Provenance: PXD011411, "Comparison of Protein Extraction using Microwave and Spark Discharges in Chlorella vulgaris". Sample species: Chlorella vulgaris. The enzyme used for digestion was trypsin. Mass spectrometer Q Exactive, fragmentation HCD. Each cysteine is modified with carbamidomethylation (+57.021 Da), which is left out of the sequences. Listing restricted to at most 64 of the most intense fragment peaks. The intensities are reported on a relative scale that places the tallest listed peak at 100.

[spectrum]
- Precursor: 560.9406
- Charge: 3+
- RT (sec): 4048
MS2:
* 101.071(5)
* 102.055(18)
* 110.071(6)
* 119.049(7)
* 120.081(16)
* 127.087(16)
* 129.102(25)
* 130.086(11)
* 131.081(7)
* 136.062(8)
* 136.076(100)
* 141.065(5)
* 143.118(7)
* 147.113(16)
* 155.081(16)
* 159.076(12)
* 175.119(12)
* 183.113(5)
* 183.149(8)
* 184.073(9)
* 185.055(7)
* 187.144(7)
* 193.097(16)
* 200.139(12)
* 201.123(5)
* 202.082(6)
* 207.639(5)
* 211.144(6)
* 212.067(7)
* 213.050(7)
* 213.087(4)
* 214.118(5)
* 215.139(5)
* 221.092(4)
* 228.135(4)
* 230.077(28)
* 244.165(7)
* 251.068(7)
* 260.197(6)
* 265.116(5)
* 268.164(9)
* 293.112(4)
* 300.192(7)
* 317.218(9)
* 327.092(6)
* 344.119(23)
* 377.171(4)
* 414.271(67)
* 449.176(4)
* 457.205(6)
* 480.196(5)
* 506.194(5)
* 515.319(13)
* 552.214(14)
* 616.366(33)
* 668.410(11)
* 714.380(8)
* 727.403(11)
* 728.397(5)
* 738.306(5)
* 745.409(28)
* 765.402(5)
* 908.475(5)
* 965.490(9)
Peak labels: y1 +K = 147.113, y2 +L = 260.197, y3 +G = 317.218, y4 +P = 414.271, y4++ = 207.639, y5 +T = 515.319, y6 +T = 616.366, y7 +E = 745.409, y8 +Y = 908.475, y9 +G = 965.490, b2 +DN = 230.077, b3 +N = 344.119, b4 +I = 457.205, y1-H2O = 129.102, y1-NH3 = 130.086, y3-NH3 = 300.192, y7-H2O = 727.403, b2-H2O = 212.067, b2-NH3 = 213.050, b3-NH3 = 327.092, a2 = 202.082, int. PG-CO = 127.087, int. TG-CO = 131.081, int. TG-H2O = 141.065, int. PG = 155.081, int. TG = 159.076, int. IT-CO = 187.144, int. GY-CO = 193.097, int. NI-CO = 200.139, int. IT = 215.139, int. GY = 221.092, int. NI = 228.135, int. YE-CO = 265.116, int. PGL = 268.164, int. YE = 293.112, imm(E) = 102.055, imm(Y) = 136.076
Proposed peptide: DNNITGTGYETTPGLK
Confidence: firm
Elemental formula: C71H113N19O28 | Calculated monoisotopic mass: 1679.8002 Da | Explained intensity: 75% | Source protein: Uncharacterized protein (D9Q98_002274, A0A9D4TWJ1) | Residues: 154-169 | Species: Chlorella vulgaris | Stretches of unproven order: D1-N2, T5-T7